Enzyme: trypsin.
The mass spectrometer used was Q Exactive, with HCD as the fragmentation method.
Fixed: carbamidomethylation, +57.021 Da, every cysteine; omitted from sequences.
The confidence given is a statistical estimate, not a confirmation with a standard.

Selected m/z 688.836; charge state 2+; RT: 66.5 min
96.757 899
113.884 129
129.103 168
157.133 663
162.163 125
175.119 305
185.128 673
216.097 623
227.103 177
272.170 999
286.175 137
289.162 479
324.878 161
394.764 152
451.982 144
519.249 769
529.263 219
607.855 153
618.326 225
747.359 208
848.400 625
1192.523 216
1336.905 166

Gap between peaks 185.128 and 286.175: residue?
A residue mass of 101.048, that of threonine (T), matches the observed gap of 101.047.

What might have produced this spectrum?
LATNETEVTENR
Confidence in the match: 99%

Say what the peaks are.
y1 at 175.119; y2 at 289.162; y4 at 519.249; y5 at 618.326; y6 at 747.359; y7 at 848.400; y10 at 1192.523; b2 at 185.128; b3 at 286.175; b5 at 529.263; a2 at 157.133; internal TN at 216.097